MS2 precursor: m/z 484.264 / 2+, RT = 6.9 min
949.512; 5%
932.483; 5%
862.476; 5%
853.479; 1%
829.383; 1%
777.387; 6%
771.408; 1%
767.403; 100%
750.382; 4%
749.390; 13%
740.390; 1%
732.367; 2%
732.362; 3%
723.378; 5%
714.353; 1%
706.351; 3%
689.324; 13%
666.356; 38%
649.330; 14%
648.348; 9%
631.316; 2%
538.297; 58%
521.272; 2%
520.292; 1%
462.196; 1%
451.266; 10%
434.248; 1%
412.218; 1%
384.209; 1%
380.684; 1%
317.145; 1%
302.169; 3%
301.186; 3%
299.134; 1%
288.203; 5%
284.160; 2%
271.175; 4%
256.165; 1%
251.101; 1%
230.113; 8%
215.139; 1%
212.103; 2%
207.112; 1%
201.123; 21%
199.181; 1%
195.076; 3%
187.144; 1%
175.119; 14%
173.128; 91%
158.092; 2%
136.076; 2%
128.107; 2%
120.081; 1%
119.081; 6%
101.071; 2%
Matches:
1. SLTQSYLR	secure, 99%
Mods: none
Elemental formula: C42H70N12O14
Monoisotopic mass: 966.5134 Da
Intensity explained: 85%
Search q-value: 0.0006
Order taken from the database: S1-L2
Peaks accounted for: 175.119 [y1], 288.203 [y2], 451.266 [y3], 538.297 [y4], 666.356 [y5], 767.403 [y6], 384.209 [y6^2+], 201.123 [b2], 302.169 [b3], 158.092 [y1-17], 271.175 [y2-17], 520.292 [y4-18], 521.272 [y4-17], 648.348 [y5-18], 649.330 [y5-17], 749.390 [y6-18], 750.382 [y6-17], 862.476 [y7-18], 284.160 [b3-18], 412.218 [b4-18], 173.128 [a2], 187.144 [int. LT-28], 212.103 [int. TQ-18], 215.139 [int. LT], 230.113 [int. TQ], 251.101 [int. SY], 299.134 [int. TQS-18], 317.145 [int. TQS], 101.071 [imm. Q], 136.076 [imm. Y]

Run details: The data also served to build spectral libraries for DIA and PRM assays of SARS-CoV-2 proteins. Proteins were proteolysed with trypsin. MS used: Orbitrap Fusion Lumos.